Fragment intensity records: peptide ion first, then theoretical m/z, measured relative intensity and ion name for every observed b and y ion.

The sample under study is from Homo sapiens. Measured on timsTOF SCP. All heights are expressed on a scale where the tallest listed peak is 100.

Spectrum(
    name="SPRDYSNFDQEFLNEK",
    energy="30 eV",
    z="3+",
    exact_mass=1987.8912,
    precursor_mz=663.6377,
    mzs=[276.155, 390.198, 390.200, 503.282, 511.743, 541.731, 619.283, 650.351, 706.315, 743.815, 779.393, 800.357, 820.358, 902.910, 907.452, 1022.479, 1082.454],
    intensities=[57, 95, 71, 38, 78, 46, 31, 43, 52, 54, 49, 61, 43, 100, 54, 37, 20],
    assignment=["y2", "y3", "y6^2", "y4", "y8^2", "b9^2", "b5", "y5", "b6", "b12^2", "y6", "b13^2", "b7", "y14^2", "y7", "y8", "b9"]
)

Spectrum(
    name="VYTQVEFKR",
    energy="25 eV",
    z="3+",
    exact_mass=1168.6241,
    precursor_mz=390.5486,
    mzs=[263.139, 303.214, 339.700, 450.282, 454.253, 535.785, 579.325, 591.314, 678.393, 806.452, 907.500],
    intensities=[51, 32, 72, 60, 37, 62, 64, 32, 100, 55, 41],
    assignment=["b2", "y2", "y5^2", "y3", "y7^2", "y8^2", "y4", "b5", "y5", "y6", "y7"]
)

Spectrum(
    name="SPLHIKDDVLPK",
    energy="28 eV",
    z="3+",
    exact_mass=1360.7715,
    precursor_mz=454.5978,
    mzs=[244.166, 407.737, 435.235, 453.738, 456.318, 532.809, 548.319, 571.345, 589.351, 608.340, 686.372, 814.467, 906.468],
    intensities=[61, 100, 47, 52, 80, 70, 56, 31, 84, 78, 33, 64, 58],
    assignment=["y2", "y7^2", "b4", "b8^2", "y4", "y9^2", "b5", "y5", "y10^2", "b11^2", "y6", "y7", "b8"]
)

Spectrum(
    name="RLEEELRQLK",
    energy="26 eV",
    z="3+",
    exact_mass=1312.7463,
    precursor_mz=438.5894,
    mzs=[260.197, 270.192, 329.224, 399.235, 458.267, 463.756, 522.788, 527.786, 528.278, 544.357, 579.330, 584.328, 657.320, 657.441, 770.404, 786.483],
    intensities=[27, 33, 86, 38, 47, 100, 82, 78, 60, 50, 44, 88, 57, 39, 35, 17],
    assignment=["y2", "b2", "y5^2", "b3", "y7^2", "b7^2", "y8^2", "b8^2", "b4", "y4", "y9^2", "b9^2", "b5", "y5", "b6", "y6"]
)

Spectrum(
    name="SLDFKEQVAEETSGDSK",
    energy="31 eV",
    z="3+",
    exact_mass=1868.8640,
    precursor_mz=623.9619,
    mzs=[234.145, 316.150, 406.193, 424.711, 462.201, 463.219, 474.245, 493.225, 591.314, 594.273, 638.806, 689.330, 704.334, 720.356, 723.316, 777.868, 835.381, 848.415, 852.358, 891.923, 923.395, 947.483, 1022.464],
    intensities=[43, 46, 21, 71, 75, 42, 98, 64, 47, 51, 80, 44, 16, 43, 72, 74, 100, 68, 46, 49, 38, 35, 63],
    assignment=["y2", "b3", "y4", "b7^2", "y9^2", "b4", "b8^2", "y5", "b5", "y6", "b11^2", "b12^2", "y13^2", "b6", "y7", "y14^2", "y15^2", "b7", "y8", "y16^2", "y9", "b8", "y10"]
)

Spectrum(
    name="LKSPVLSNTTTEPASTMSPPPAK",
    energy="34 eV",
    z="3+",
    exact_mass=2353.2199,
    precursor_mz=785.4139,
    mzs=[242.186, 315.203, 412.255, 509.308, 521.301, 525.340, 542.279, 571.824, 596.340, 606.800, 636.346, 638.424, 707.848, 720.391, 727.381, 758.372, 763.907, 814.430, 828.428, 915.451, 915.460, 923.467, 986.498, 1041.594, 1083.550, 1142.642, 1271.684],
    intensities=[43, 53, 30, 49, 59, 99, 58, 89, 44, 48, 67, 44, 100, 77, 54, 54, 65, 66, 20, 66, 21, 50, 20, 39, 56, 41, 38],
    assignment=["b2", "y3", "y4", "y5", "b10^2", "b5", "y11^2", "b11^2", "y6", "y12^2", "b12^2", "b6", "y14^2", "b14^2", "y7", "y15^2", "b15^2", "b16^2", "y8", "y18^2", "y9", "b18^2", "y10", "b10", "y11", "b11", "b12"]
)

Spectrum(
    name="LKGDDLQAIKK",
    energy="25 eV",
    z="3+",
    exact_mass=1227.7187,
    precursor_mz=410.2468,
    mzs=[230.168, 242.186, 275.208, 294.197, 299.208, 321.676, 350.739, 385.706, 388.292, 408.253, 414.235, 459.329, 465.766, 494.277, 529.262, 541.814, 558.325, 587.388, 642.346, 700.472, 770.404, 815.499, 841.441, 930.525, 954.525, 987.547],
    intensities=[8, 16, 38, 3, 5, 7, 25, 8, 32, 13, 11, 77, 7, 50, 100, 9, 58, 51, 26, 22, 10, 12, 13, 3, 7, 8],
    assignment=["y4^2", "b2", "y2", "y5^2", "b3", "b6^2", "y6^2", "b7^2", "y3", "y7^2", "b4", "y4", "y8^2", "y9^2", "b5", "b10^2", "y10^2", "y5", "b6", "y6", "b7", "y7", "b8", "y8", "b9", "y9"]
)